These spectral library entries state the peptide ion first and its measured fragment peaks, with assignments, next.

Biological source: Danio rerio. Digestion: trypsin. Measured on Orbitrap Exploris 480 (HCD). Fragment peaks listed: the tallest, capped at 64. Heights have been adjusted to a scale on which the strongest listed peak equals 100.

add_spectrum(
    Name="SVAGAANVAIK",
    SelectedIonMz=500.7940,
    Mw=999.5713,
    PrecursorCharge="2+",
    mzs=[110.071, 114.091, 120.081, 129.066, 129.102, 130.086, 136.076, 143.118, 147.077, 147.113, 155.082, 157.097, 159.113, 171.113, 175.119, 185.093, 185.165, 187.108, 200.103, 201.124, 203.103, 209.140, 213.161, 225.099, 229.155, 237.135, 242.151, 243.134, 258.145, 260.161, 260.197, 271.177, 285.156, 301.169, 316.187, 331.235, 356.190, 368.156, 370.211, 385.177, 388.163, 396.187, 413.216, 430.304, 439.233, 456.263, 467.226, 484.253, 510.266, 538.264, 544.345, 552.313, 555.289, 580.311, 597.341, 601.331, 615.383, 651.352, 660.336, 668.371, 686.419, 743.441, 770.391, 814.479],
    intensities=[3, 5, 3, 4, 4, 2, 3, 2, 2, 6, 2, 2, 100, 2, 3, 2, 1, 38, 2, 2, 3, 2, 2, 4, 5, 3, 11, 2, 4, 6, 2, 2, 3, 2, 2, 7, 3, 2, 2, 2, 6, 2, 2, 3, 3, 2, 7, 8, 2, 6, 5, 2, 6, 2, 2, 12, 12, 2, 2, 3, 8, 25, 2, 55],
    assignment=["", "", "", "internal AG", "y1-H2O", "y1-NH3", "", "internal VA-CO", "", "y1", "", "", "a2", "internal VA", "", "", "", "b2", "internal AGA", "", "", "", "", "", "", "", "", "", "b3", "", "y2", "", "internal ANV", "", "", "y3", "internal AANV", "", "", "", "", "", "", "y4", "b6-H2O", "", "", "", "", "", "y5", "", "", "", "", "", "y6", "", "", "", "y7", "y8", "", "y9"]
)
Probability correct: 99%

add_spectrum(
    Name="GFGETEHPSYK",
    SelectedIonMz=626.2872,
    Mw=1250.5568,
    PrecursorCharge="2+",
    mzs=[110.071, 112.167, 112.278, 120.081, 129.102, 130.086, 136.075, 147.113, 175.120, 177.102, 187.071, 195.088, 197.165, 205.098, 214.192, 224.176, 225.160, 231.150, 233.164, 242.186, 244.130, 246.156, 249.097, 262.118, 263.103, 310.175, 361.257, 371.243, 389.253, 397.207, 474.240, 486.724, 494.261, 498.226, 504.279, 524.239, 526.222, 527.243, 554.221, 558.264, 575.292, 597.771, 608.309, 608.772, 613.309, 616.821, 617.320, 617.810, 631.321, 676.338, 730.319, 747.375, 758.304, 760.359, 861.411, 862.403, 990.449, 992.446, 1009.470, 1009.746, 1029.460, 1047.477, 1122.556, 1132.535],
    intensities=[6, 4, 3, 25, 98, 3, 2, 5, 5, 35, 4, 2, 14, 8, 5, 5, 3, 5, 2, 6, 4, 2, 2, 6, 3, 4, 3, 3, 3, 3, 3, 2, 25, 2, 4, 6, 3, 4, 6, 2, 9, 2, 5, 3, 4, 2, 7, 4, 6, 18, 4, 39, 3, 5, 14, 37, 4, 5, 100, 2, 3, 23, 26, 3],
    assignment=["imm H", "", "", "imm F", "y1-H2O", "y1-NH3", "imm Y", "y1", "", "a2", "", "", "", "b2", "", "", "", "", "", "", "", "", "", "b3", "", "y2", "", "", "", "y3", "", "y8-H2O²⁺", "y4", "", "", "y9²⁺", "", "", "", "", "", "y10²⁺", "", "", "y5-H2O", "", "", "", "y5", "", "", "", "b7", "y6", "y7", "", "y8", "", "", "", "y9-H2O", "y9", "", ""]
)
Probability correct: 99%